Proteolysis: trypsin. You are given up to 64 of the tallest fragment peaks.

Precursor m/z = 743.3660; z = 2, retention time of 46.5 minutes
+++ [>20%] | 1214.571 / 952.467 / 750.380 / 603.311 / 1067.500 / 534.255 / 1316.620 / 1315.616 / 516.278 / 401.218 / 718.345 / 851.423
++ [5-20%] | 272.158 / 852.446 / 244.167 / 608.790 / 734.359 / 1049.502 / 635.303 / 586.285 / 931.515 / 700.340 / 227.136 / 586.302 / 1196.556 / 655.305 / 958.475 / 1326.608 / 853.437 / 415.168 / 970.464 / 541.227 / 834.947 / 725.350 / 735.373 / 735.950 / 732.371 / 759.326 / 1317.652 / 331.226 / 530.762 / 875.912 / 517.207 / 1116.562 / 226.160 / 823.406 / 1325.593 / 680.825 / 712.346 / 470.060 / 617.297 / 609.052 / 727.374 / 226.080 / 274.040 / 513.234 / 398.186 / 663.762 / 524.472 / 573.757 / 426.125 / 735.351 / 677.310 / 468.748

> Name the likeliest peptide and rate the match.
(cam)-LTFDTTFSPNTGK
Conf.: high, 90%

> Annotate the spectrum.
ion	m/z
y(11)	1214.571
y(9)	952.467
y(7)	750.380
y(6)	603.311
b(9)	1067.500
b(4)	534.255
y(12) M+1	1316.620
y(12)	1315.616
y(5)	516.278
b(3)-H2O	401.218
b(6)-H2O	718.345
y(8)	851.423
b(2)	272.158
a(2)	244.167
parent-H2O^2	734.359
b(9)-H2O	1049.502
b(5)	635.303
y(6)-NH3	586.285
y(11)-H2O	1196.556
b(8)	970.464
y(7)-H2O	732.371
b(5)-H2O	617.297

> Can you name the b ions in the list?
b2, b4, b5, b8 and b9.

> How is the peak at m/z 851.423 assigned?
For m/z 851.423, the assignment is y(8): the last 8 residues (TFSPNTGK), charge 1+.